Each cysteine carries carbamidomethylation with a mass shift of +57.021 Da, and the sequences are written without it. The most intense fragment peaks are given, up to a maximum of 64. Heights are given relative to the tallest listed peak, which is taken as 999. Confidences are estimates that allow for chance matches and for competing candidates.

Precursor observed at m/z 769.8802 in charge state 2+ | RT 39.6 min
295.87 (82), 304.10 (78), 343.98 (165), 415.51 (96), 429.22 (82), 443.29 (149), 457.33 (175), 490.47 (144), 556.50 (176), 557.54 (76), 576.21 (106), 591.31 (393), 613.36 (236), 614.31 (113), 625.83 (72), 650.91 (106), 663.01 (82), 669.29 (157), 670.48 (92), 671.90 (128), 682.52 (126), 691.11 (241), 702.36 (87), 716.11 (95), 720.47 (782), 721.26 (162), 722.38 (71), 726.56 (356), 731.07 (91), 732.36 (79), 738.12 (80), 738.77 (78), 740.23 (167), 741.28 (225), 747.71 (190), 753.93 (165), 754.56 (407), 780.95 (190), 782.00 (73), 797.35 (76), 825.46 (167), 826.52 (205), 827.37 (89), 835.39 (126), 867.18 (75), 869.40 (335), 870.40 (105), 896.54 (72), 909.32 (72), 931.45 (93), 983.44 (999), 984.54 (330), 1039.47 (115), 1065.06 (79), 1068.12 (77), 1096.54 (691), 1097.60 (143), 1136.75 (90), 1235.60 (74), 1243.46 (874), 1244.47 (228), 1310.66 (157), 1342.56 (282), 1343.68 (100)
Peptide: VPVFINDYTGEER
P(correct): 99%
Close rivals: none in contention
Modifications: none | Matched intensity: 55% | Backbone bonds with an ion: 10 of 12 | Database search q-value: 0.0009 | Neutral mass: 1537.746 Da | Stretches of unproven order: G10-E11, E12-R13
Peak assignments:
| m/z | ion |
|---|---|
| 304.10 | y2 |
| 490.47 | y4 |
| 591.31 | y5 |
| 754.56 | y6 |
| 869.40 | y7 |
| 983.44 | y8 |
| 1096.54 | y9 |
| 1243.46 | y10 |
| 1342.56 | y11 |
| 671.90 | y11++ |
| 720.47 | y12++ |
| 443.29 | b4 |
| 556.50 | b5 |
| 1235.60 | b11 |
| 931.45 | b8-NH3 |
| 557.54 | b5 isotope |
| 870.40 | y7 isotope |
| 984.54 | y8 isotope |
| 1097.60 | y9 isotope |
| 1244.47 | y10 isotope |
| 1343.68 | y11 isotope |

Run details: The sample: organism: Thraustochytrium sp; strain: ATCC 26185; material: cells; treatment: NaCl 0 g/L. Digestion was done with trypsin. Fragmentation mode: CID. Expect fragment mass errors of up to 0.5 m/z.